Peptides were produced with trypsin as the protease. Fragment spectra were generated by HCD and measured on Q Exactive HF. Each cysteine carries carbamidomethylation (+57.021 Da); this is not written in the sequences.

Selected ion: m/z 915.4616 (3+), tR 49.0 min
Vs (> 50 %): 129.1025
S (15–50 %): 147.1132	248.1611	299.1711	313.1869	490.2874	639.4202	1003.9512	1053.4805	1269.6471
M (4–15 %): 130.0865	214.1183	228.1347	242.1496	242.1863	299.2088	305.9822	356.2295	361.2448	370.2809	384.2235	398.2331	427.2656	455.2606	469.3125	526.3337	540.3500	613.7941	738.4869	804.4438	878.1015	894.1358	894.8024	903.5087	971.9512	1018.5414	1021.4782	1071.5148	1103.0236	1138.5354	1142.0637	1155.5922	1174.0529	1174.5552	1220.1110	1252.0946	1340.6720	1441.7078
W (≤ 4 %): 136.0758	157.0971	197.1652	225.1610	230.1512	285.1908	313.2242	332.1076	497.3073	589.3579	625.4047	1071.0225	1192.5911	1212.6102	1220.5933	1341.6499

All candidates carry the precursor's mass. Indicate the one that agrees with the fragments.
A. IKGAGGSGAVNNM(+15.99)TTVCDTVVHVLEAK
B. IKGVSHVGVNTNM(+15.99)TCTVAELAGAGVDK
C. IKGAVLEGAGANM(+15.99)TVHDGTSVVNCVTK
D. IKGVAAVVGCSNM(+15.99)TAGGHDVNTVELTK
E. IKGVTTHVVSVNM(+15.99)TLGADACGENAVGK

Answer: D (IKGVAAVVGCSNM(+15.99)TAGGHDVNTVELTK). A count of matched b and y ions gives 6 for A, 6 for B, 8 for C, 25 for D and 5 for E.

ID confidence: 0.99
Annotated peaks: 147.1132 [y1+] | 248.1611 [y2+] | 361.2448 [y3+] | 490.2874 [y4+] | 589.3579 [y5+] | 804.4438 [y7+] | 903.5087 [y8+] | 1018.5414 [y9+] | 1155.5922 [y10+] | 1212.6102 [y11+] | 1269.6471 [y12+] | 1340.6720 [y13+] | 1441.7078 [y14+] | 1003.9512 [y19++] | 1053.4805 [y20++] | 1103.0236 [y21++] | 1138.5354 [y22++] | 1174.0529 [y23++] | 1252.0946 [y25++] | 242.1863 [b2+] | 299.2088 [b3+] | 469.3125 [b5+] | 540.3500 [b6+] | 639.4202 [b7+] | 738.4869 [b8+] | 129.1025 [y1-H2O+] | 130.0865 [y1-NH3+] | 230.1512 [y2-H2O+] | 971.9512 [y19-CH4SO++] | 1021.4782 [y20-CH4SO++] | 1071.0225 [y21-CH4SO++] | 225.1610 [b2-NH3+] | 157.0971 [GV internal] | 214.1183 [VN internal] | 228.1347 [GVA internal] | 242.1496 [VAA internal] | 285.1908 [KGV internal] | 299.1711 [GVAA internal] | 356.2295 [KGVA internal] | 1071.5148 [y21-CH4SO++ iso1] | 1174.5552 [y23++ iso1]